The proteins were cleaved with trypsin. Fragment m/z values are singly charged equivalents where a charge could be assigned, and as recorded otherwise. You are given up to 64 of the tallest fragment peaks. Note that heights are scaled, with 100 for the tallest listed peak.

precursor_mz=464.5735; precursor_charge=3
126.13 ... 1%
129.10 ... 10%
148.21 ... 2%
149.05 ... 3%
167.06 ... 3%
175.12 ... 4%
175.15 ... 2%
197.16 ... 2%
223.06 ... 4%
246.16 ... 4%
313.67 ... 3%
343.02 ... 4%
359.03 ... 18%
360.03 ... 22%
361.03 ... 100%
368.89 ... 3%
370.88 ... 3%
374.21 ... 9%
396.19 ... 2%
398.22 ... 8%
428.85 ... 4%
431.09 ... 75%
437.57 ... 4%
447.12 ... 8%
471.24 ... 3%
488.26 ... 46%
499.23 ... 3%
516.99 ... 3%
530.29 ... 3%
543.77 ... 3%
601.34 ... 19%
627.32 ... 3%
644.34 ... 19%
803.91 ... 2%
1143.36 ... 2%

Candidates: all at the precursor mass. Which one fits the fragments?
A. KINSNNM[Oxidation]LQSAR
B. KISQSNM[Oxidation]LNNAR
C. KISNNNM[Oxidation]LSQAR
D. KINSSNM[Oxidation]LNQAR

Choose D, KINSSNM[Oxidation]LNQAR.

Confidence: confident
Fragment assignments:
  175.12 y1
  246.16 y2
  313.67 b6-H2O++
  374.21 y3
  396.19 b7++
  471.24 y4-NH3
  488.26 y4
  530.29 b5
  601.34 y5
  627.32 b6-NH3
  644.34 b6